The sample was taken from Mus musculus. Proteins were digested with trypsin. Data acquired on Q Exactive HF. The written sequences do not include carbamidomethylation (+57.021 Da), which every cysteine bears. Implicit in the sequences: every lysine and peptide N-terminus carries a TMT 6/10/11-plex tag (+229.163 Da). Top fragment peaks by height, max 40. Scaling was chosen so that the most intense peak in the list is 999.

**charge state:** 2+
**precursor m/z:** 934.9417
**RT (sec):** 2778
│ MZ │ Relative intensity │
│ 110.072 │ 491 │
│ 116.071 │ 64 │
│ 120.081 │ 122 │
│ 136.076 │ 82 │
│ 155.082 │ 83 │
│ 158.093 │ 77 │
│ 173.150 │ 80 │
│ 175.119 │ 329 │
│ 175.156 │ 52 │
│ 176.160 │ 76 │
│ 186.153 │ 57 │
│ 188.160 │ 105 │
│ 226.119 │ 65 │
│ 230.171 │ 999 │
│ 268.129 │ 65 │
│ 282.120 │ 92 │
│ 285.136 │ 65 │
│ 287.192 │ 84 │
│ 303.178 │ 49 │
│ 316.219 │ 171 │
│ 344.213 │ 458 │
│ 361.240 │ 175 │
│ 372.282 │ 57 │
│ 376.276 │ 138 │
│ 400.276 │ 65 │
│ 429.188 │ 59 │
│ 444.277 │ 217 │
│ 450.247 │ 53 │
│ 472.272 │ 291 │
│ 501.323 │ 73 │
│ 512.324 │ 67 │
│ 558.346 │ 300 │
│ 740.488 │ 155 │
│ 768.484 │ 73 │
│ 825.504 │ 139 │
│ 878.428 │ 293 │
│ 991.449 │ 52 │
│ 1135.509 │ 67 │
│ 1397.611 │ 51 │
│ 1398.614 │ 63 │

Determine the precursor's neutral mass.
1867.869 Da, from (m/z − 1.00728) × 2.

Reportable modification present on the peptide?
No.

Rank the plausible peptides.
1. NQPFCDGSHFFQR [0.99]

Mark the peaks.
imm H 110.07 | imm F 120.08 | y1-NH3 158.09 | y1 175.12 | int(QP) 226.12 | cleaved tag 230.17 | int(GSH) 282.12 | int(HF) 285.14 | y2 303.18 | a1 316.22 | b1 344.21 | int(GSHF) 429.19 | a2 444.28 | y3 450.25 | b2 472.27 | y7 878.43 | b6 991.45 | b8 1135.51 | y11 1397.61 | y11 isotope 1398.61